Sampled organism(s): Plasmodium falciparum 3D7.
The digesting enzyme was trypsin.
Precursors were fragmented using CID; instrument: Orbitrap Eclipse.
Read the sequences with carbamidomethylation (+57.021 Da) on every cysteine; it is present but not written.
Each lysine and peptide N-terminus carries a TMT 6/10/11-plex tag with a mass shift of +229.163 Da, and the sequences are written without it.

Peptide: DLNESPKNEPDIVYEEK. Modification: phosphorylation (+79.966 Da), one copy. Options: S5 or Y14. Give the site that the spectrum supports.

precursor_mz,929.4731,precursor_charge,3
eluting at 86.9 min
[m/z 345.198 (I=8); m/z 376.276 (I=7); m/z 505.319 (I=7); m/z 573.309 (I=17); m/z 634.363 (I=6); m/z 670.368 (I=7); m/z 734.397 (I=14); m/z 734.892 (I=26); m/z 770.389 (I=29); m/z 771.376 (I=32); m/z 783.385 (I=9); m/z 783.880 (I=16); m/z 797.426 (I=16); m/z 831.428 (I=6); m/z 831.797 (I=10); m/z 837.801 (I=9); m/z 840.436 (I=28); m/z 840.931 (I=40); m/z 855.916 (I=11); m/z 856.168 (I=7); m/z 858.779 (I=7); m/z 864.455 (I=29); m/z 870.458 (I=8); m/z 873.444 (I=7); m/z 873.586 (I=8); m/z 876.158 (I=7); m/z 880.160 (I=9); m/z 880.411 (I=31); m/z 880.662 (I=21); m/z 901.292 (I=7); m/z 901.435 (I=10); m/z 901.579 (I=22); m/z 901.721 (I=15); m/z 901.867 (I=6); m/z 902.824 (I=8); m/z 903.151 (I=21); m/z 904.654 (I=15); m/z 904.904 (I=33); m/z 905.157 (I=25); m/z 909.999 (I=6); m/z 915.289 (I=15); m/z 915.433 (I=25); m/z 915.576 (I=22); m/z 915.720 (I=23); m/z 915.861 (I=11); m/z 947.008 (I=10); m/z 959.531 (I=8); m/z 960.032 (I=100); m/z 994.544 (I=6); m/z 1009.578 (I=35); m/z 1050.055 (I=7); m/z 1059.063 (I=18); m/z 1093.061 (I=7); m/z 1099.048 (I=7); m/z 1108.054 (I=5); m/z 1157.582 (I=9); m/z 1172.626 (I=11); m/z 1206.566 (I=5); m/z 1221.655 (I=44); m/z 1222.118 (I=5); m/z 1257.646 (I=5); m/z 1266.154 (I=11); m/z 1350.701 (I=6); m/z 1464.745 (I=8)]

Placement on S5 fits y12²⁺ at 960.032, y6 at 1009.578 and y8 at 1221.655; placement on Y14 does not. The site turns out to be S5: DLNES(ph)PKNEPDIVYEEK.

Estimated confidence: 0.99
Matched peaks: 345.20: b1; 376.28: y1; 505.32: y2; 634.36: y3; 734.40: b9-H3PO4²⁺; 770.39: b5-H3PO4; 783.39: b9²⁺; 783.88: b9²⁺ 13C; 797.43: y4; 840.44: b11-H3PO4²⁺; 840.93: b11-H3PO4²⁺ 13C; 960.03: y12²⁺; 994.54: y13-H3PO4²⁺; 1009.58: y6; 1059.06: y14-H3PO4²⁺; 1099.05: y14-H2O²⁺; 1108.05: y14²⁺; 1172.63: y16-H3PO4²⁺; 1221.66: y8; 1350.70: y9; 1464.75: y10